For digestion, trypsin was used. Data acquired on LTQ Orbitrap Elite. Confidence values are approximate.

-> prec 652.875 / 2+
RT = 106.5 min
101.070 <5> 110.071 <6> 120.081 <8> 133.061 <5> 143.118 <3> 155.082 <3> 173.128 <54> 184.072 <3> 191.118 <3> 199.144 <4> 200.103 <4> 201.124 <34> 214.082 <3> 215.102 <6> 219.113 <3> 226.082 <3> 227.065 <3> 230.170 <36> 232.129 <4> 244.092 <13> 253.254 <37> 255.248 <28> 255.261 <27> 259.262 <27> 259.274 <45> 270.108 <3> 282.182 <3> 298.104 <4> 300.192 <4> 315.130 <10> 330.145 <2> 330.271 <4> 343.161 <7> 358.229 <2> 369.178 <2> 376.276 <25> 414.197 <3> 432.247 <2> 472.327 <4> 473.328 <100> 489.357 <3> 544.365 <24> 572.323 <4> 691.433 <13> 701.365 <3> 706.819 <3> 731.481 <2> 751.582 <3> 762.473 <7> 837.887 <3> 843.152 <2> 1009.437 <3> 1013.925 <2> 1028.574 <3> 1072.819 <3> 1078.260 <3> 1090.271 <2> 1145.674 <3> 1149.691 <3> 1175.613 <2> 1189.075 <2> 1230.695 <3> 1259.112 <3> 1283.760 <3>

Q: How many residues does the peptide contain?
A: 10 residues.

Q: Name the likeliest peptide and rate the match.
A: SLVDQAFAPK[+229.1629] (confidence 0.99)

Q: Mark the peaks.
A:
- Imm-Q, 101.07
- Imm-F, 120.08
- a(2), 173.13
- int(AF-CO), 191.12
- int(QA), 200.10
- b(2), 201.12
- int(VD), 215.10
- int(AF), 219.11
- cleaved tag, 230.17
- int(DQ), 244.09
- b(3)-H2O, 282.18
- b(3), 300.19
- int(DQA), 315.13
- int(VDQ), 343.16
- y(1), 376.28
- int(VDQA), 414.20
- y(2), 473.33
- y(3), 544.37
- y(4), 691.43
- y(5), 762.47

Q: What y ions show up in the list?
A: y1, y2, y3, y4 and y5.

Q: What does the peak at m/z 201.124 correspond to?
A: The annotation at m/z 201.124 is b(2), which stands for the first 2 residues (SL), charge 1+.